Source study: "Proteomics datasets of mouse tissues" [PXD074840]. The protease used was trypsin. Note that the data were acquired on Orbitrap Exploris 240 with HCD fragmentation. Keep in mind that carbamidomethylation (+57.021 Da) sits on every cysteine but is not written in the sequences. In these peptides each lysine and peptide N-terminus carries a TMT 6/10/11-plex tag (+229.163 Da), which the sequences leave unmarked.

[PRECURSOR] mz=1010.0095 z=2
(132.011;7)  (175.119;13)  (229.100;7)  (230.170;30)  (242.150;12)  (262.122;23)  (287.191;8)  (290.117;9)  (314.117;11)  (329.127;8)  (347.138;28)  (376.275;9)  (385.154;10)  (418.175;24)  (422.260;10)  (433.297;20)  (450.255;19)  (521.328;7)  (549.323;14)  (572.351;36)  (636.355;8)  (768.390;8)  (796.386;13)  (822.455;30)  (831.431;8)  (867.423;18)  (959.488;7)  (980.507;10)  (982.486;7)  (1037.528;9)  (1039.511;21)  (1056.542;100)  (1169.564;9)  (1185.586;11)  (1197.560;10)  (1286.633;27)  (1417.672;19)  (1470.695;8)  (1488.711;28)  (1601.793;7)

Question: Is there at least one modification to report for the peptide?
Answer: No reportable modification.

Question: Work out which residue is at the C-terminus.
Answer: Lysine, written K.

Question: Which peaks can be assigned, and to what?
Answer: 230.170 cleaved tag | 242.150 ALG internal | 287.191 b1 | 329.127 VSC-H2O internal | 347.138 VSC internal | 376.275 y1 | 418.175 VSCA internal | 422.260 a2 | 433.297 y2 | 450.255 b2 | 521.328 a3 | 549.323 b3 | 636.355 b4 | 768.390 a5 | 796.386 b5 | 822.455 y5 | 867.423 b6 | 980.507 b7 | 982.486 y6 | 1037.528 b8 | 1039.511 y7 | 1169.564 a9 | 1197.560 b9 | 1470.695 y11

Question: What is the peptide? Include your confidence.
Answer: GYVSCALGCPYEGK [0.99]